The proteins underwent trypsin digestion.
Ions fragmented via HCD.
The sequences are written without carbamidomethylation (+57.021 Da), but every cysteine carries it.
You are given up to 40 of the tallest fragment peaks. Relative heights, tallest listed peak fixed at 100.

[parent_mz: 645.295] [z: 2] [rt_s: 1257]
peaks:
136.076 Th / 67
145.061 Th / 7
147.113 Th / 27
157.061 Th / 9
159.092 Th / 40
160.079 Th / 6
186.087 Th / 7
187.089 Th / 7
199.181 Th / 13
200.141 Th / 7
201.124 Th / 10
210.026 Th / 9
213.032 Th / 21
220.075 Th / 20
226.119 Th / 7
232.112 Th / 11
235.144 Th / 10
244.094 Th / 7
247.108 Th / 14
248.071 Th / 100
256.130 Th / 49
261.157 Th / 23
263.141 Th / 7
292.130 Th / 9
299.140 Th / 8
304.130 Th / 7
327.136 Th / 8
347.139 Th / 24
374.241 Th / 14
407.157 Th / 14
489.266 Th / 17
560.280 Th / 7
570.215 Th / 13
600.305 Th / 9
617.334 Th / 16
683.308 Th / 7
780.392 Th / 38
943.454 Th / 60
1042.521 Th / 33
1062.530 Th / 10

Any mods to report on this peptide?
Modifications to report: none.

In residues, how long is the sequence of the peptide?
Number of residues: 10.

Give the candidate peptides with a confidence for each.
1. SCVYYQDLNK, near certain, 99%

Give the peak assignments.
immonium Y (136.076), y(1) (147.113), a(2) (220.075), int. VY-CO (235.144), int. QD (244.094), b(2) (248.071), y(2) (261.157), int. VY (263.141), int. YQ (292.130), int. YY-CO (299.140), int. YY (327.136), b(3) (347.139), y(3) (374.241), int. YQD (407.157), y(4) (489.266), y(5)-NH3 (600.305), y(5) (617.334), y(6) (780.392), y(7) (943.454), y(8) (1042.521)

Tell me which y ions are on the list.
y1, y2, y3, y4, y5, y6, y7 and y8.

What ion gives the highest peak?
The ion b(2) accounts for m/z 248.071: the first 2 residues (SC), charge 1+.